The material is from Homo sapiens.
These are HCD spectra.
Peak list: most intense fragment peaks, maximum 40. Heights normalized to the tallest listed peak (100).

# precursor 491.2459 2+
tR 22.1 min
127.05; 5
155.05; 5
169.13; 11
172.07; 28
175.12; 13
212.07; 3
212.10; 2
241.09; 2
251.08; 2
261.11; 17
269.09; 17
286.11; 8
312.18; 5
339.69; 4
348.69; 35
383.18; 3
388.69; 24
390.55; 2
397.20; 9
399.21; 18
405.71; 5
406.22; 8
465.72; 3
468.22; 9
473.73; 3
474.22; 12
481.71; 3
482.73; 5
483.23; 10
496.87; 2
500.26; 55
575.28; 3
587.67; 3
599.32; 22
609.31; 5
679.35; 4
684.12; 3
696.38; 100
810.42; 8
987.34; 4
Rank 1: GNNPVTSHR
Assignment confidence: almost certain, 99%
Theoretical neutral mass: 980.4788 Da; Intensity explained: 74%; Cleavages seen: 7 of 8; Source protein: Solute carrier organic anion transporter family member 1B1 (SLCO1B1, Q9Y6L6); Residues: 444-452; Precursor neutral mass: 980.477 Da
Annotated peaks: y6 696.38, y4 500.26, y6^2+ 348.69, b2 172.07, y5 599.32, y3 399.21, b3-NH3 269.09, y1 175.12, y4-NH3 483.23, y7-NH3^2+ 397.20, y7 810.42, b3 286.11, y7^2+ 405.71, b2-NH3 155.05, precursor-NH3^2+ 482.73, y2 312.18, y6-H2O^2+ 339.69, y6-NH3 679.35, internal-NP 212.10